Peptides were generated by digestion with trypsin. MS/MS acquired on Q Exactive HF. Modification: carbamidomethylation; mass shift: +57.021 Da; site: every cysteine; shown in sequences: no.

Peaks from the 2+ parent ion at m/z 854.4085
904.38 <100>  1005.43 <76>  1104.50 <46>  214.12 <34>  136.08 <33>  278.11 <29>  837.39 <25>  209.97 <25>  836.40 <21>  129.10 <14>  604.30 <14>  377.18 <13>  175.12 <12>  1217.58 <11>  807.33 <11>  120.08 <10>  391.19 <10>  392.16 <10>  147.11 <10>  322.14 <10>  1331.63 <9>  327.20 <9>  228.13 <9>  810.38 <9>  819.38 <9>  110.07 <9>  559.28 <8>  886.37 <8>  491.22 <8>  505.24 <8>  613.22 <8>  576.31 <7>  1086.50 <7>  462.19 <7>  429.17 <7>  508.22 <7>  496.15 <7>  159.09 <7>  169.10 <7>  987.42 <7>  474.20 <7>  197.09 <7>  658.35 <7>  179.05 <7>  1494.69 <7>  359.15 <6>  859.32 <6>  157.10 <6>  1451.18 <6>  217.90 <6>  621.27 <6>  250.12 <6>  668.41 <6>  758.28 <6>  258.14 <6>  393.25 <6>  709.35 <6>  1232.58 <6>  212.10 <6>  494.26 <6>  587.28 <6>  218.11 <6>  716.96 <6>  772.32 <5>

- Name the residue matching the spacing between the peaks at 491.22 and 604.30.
  gap=113.08; residue=leucine or isoleucine (L/I); residue mass=113.08

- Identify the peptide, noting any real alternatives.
  VNYNLVTPGETDEEK (99%)

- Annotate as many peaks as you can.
  147.11 (y1); 621.27 (y5); 807.33 (y7); 904.38 (y8); 1005.43 (y9); 1104.50 (y10); 1217.58 (y11); 1331.63 (y12); 1494.69 (y13); 214.12 (b2); 377.18 (b3); 491.22 (b4); 604.30 (b5); 129.10 (y1-H2O); 258.14 (y2-H2O); 886.37 (y8-H2O); 987.42 (y9-H2O); 1086.50 (y10-H2O); 197.09 (b2-NH3); 474.20 (b4-NH3); 587.28 (b5-NH3); 576.31 (a5); 228.13 (int NL); 250.12 (int NY-CO); 278.11 (int NY); 327.20 (int NLV); 391.19 (int YNL); 392.16 (int NYN); 505.24 (int NYNL); 136.08 (imm Y)

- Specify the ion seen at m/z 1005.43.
  The ion y9 gives the peak at m/z 1005.43; it corresponds to the last 9 residues (TPGETDEEK), charge 1+.

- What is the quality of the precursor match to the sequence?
  Expected m/z 854.4072; deviation +1.5 ppm.